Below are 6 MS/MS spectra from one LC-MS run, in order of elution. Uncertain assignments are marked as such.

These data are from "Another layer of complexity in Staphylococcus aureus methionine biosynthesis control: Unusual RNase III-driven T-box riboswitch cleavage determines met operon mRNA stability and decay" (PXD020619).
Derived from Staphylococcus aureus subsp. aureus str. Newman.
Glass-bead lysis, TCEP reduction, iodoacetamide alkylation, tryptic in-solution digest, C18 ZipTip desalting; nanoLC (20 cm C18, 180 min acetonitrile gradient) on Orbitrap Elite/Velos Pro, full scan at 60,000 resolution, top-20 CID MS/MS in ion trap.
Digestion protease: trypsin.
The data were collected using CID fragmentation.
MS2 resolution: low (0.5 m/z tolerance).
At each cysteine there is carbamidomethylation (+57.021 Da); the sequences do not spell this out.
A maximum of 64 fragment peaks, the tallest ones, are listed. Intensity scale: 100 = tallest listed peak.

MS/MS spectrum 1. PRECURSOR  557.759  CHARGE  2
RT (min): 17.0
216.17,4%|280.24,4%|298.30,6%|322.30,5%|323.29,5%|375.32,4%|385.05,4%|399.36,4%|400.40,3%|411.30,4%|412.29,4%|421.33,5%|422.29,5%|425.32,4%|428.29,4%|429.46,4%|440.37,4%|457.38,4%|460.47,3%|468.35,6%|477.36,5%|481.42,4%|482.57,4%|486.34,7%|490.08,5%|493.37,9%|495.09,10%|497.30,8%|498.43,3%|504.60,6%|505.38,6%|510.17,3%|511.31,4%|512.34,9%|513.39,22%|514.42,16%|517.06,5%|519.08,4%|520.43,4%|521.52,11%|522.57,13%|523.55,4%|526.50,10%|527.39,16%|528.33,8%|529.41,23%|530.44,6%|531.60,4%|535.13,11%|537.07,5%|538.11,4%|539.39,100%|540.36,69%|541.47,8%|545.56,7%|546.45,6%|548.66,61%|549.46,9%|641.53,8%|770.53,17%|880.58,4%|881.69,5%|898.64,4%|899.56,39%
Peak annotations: none
Candidates: unidentified
Measured neutral mass: 1113.503 Da

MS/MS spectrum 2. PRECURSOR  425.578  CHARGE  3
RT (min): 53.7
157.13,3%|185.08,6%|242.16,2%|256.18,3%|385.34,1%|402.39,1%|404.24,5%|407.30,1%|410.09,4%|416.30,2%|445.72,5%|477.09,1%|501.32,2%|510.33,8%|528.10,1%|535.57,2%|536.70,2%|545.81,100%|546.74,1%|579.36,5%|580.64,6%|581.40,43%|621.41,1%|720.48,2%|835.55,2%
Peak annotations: none
Candidates: unidentified
Measured neutral mass: 1273.712 Da

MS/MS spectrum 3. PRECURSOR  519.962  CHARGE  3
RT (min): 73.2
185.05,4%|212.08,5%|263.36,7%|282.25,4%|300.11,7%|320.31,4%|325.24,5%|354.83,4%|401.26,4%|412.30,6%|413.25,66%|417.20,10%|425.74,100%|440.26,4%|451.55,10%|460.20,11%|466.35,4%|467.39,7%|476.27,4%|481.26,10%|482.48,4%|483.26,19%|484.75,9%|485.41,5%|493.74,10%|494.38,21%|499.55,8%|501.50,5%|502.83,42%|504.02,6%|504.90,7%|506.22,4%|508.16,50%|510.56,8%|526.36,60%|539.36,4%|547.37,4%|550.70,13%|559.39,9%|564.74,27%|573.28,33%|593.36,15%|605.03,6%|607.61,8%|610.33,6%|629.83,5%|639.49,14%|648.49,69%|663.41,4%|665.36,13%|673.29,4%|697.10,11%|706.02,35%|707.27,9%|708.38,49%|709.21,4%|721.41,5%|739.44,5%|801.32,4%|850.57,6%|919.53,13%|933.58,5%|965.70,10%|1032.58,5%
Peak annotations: none
Candidates: none found
Measured neutral mass: 1556.864 Da

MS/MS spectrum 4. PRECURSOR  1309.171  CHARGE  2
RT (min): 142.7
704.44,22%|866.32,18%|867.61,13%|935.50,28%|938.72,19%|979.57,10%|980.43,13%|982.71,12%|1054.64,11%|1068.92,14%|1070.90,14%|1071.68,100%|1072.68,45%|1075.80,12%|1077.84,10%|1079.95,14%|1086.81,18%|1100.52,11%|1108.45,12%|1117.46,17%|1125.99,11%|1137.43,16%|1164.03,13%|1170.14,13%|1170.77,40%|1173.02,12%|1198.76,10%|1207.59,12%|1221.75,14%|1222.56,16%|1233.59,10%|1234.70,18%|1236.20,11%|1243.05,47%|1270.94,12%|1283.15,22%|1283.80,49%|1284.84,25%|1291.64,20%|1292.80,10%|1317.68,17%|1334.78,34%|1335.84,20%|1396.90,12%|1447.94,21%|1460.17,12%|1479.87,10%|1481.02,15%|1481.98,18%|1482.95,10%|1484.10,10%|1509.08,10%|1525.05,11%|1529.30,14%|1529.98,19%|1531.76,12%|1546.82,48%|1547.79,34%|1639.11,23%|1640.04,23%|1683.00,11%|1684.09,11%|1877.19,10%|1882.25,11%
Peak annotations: none
Candidates: unassigned
Measured neutral mass: 2616.327 Da

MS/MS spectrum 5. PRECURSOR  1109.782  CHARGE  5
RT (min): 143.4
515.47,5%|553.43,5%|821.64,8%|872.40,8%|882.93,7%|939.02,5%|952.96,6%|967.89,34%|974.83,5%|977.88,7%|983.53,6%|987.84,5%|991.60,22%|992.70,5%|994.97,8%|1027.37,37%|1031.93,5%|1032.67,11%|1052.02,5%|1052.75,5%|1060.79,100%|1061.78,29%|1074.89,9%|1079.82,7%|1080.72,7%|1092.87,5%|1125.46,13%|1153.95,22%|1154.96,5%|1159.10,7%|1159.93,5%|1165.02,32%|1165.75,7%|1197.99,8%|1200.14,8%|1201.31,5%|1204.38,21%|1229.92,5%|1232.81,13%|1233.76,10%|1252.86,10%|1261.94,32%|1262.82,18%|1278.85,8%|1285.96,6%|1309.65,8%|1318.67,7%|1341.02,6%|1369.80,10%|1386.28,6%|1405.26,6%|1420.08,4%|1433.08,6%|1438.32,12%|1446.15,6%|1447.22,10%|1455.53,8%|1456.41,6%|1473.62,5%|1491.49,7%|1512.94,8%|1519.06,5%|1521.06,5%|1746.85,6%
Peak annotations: none
Candidates: no reliable match
Measured neutral mass: 5543.874 Da

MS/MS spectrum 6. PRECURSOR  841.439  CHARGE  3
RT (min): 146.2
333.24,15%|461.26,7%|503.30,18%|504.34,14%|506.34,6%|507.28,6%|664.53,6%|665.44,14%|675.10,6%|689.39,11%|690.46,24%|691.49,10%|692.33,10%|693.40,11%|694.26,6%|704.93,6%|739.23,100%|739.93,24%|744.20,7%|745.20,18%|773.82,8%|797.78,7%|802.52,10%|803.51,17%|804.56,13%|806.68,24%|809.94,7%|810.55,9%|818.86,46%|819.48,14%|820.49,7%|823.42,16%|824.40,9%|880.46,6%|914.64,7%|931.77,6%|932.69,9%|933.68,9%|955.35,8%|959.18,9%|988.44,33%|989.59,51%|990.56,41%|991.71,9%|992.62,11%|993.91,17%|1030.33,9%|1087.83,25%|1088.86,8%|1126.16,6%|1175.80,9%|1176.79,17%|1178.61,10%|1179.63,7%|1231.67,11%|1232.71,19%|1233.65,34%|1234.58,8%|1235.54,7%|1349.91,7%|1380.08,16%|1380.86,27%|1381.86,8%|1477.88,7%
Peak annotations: none
Candidates: no reliable match
Measured neutral mass: 2521.295 Da